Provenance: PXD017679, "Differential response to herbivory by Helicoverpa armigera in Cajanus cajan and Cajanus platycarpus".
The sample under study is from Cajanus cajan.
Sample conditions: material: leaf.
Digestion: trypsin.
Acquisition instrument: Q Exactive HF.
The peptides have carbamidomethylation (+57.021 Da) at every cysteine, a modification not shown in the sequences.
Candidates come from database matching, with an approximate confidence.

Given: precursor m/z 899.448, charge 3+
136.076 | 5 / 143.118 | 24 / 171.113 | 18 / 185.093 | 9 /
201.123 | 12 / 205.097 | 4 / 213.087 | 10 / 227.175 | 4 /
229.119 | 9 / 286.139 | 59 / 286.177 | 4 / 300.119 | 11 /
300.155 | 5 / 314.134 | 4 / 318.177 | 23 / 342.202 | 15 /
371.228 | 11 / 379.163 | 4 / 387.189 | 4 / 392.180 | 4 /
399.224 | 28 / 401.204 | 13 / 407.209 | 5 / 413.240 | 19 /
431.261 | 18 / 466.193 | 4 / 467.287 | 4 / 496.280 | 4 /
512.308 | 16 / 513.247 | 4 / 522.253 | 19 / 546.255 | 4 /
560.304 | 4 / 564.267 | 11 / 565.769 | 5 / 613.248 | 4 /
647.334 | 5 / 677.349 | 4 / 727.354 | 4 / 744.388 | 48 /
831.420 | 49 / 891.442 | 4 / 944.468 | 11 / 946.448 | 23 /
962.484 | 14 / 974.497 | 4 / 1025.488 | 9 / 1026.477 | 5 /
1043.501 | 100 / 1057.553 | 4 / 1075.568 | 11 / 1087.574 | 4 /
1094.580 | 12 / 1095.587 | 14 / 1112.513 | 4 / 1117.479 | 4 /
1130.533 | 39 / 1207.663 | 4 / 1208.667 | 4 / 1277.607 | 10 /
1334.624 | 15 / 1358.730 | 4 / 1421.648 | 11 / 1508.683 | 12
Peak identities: y3 at 318.177, y4 at 431.261, y5 at 560.304, y6 at 647.334, y7 at 744.388, y8 at 831.420, y9 at 946.448, y10 at 1043.501, y10 2+ at 522.253, y11 at 1130.533, y11 2+ at 565.769, y12 at 1277.607, y13 at 1334.624, y14 at 1421.648, y15 at 1508.683, b2 at 171.113, b3 at 286.139, b4 at 399.224, b5 at 512.308, b8 at 891.442, b9 at 962.484, b10 at 1075.568, y8-H2O 2+ at 407.209, y10-H2O at 1025.488, y10-NH3 at 1026.477, y10-H2O 2+ at 513.247, y11-H2O at 1112.513, b9-H2O at 944.468, b10-H2O at 1057.553, a2 at 143.118, a4 at 371.228, internal SP at 185.093, internal IS at 201.123, internal GF at 205.097, internal PD at 213.087, internal LL at 227.175, internal DL at 229.119, internal TAL at 286.177, internal SPD at 300.119, internal ELG at 300.155, internal PSE at 314.134, internal DLL at 342.202, internal SSGF at 379.163, internal SELG at 387.189, internal LYD at 392.180, internal DTAL at 401.204, internal PDSPSE at 613.248, Imm-Y at 136.076
Top candidate: AVDLLYDTALISSGFSPDSPSELGNK (0.99)
Formula: C119H186N28O43
Theoretical neutral mass: 2695.3229 Da
Explained intensity: 88%
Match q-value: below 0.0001
Measured neutral mass: 2695.322 Da
Order taken from the database: A1-V2, Y6-T8, G24-K26